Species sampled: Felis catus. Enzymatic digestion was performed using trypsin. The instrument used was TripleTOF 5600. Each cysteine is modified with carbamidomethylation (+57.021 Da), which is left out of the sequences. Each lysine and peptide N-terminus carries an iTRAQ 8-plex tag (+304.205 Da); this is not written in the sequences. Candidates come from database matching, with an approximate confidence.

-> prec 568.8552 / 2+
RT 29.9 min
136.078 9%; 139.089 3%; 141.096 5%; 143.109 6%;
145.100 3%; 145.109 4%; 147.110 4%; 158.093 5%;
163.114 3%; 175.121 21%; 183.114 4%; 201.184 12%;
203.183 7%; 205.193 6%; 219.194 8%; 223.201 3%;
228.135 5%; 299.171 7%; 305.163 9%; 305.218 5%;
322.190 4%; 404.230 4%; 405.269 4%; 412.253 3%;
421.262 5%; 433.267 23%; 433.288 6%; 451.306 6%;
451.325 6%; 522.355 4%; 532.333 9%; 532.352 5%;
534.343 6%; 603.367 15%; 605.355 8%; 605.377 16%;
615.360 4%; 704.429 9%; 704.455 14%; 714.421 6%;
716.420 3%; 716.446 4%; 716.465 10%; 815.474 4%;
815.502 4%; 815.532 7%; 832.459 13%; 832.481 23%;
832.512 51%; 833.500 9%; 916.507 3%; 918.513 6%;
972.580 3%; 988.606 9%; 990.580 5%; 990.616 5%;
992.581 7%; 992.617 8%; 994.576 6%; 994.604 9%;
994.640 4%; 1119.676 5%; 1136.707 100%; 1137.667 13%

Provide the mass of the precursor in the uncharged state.
It comes to 1135.696 Da, via (m/z − 1.00728) × 2.

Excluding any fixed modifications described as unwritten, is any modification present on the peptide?
Nope.

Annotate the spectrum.
175.12 = y1 | 322.19 = y2 | 421.26 = y3 | 534.34 = y4 | 605.38 = y5 | 704.46 = y6 | 433.27 = b1 | 532.33 = b2 | 603.37 = b3 | 716.47 = b4 | 815.53 = b5 | 158.09 = y1-NH3 | 305.16 = y2-NH3 | 404.23 = y3-NH3 | 405.27 = a1

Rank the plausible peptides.
QVAIVFR - very high, 99%

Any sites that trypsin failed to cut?
Zero missed sites.

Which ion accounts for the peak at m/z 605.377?
The ion observed at m/z 605.377 is y5. It represents the last 5 residues (AIVFR), charge 1+.

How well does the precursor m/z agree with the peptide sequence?
From the calculated m/z, 568.8583, an error of -5.4 ppm follows.

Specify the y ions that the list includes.
y1, y2, y3, y4, y5 and y6.